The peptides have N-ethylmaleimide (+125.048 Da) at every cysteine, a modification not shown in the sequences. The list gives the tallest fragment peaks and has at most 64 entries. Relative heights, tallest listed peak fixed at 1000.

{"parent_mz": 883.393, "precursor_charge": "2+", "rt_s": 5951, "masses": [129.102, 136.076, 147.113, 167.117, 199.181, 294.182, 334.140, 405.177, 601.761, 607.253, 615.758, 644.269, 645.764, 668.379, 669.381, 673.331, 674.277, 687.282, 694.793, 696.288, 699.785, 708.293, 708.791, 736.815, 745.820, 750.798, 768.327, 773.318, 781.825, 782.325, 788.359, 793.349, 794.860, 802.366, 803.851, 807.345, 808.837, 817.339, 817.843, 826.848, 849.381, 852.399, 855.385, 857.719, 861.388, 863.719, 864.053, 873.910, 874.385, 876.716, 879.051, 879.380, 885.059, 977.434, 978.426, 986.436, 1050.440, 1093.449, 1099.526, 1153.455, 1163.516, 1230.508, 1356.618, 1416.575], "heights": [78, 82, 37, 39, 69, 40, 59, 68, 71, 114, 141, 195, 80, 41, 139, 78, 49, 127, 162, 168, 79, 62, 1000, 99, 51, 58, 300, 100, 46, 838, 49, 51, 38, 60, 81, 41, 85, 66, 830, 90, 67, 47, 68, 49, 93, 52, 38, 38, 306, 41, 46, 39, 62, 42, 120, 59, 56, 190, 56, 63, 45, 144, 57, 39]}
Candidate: R[Label:13C(6)15N(4)]PCDLEEDHGEFAI
P(correct): 99%
Modified residues: a heavy SILAC label on R1; Calculated mass: 1764.7653 Da; Share of listed intensity explained: 59%; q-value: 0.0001; Protein: procollagen-proline 4-dioxygenase (PH4alphaEFB, Q9VA69); Location: 537-550; Measured neutral mass: 1764.771 Da; Stretches of unproven order: R1-D4, L5-E6
Labelled peaks: 334.140 is int(GEF); 405.177 is int(GEFA); 607.253 is b4; 615.758 is b9++; 644.269 is b10++; 673.331 is y6; 699.785 is b11-H2O++; 708.791 is b11++; 773.318 is b12-H2O++; 782.325 is b12++; 788.359 is y7; 808.837 is b13-H2O++; 817.843 is b13++; 849.381 is b6; 874.385 is p-H2O++; 978.426 is b7; 1093.449 is b8; 1230.508 is b9; 1416.575 is b11

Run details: This sample is of Drosophila melanogaster origin. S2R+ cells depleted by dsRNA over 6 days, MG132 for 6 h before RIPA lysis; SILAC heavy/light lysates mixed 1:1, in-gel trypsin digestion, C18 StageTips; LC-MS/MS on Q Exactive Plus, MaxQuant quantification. Sample details: strain: S2R+; material: cells; silac mix: Hakai knockdown (heavy) vs lacZ control knockdown (light), forward. The enzyme used for digestion was trypsin. Run on Q Exactive Plus, fragmented with HCD.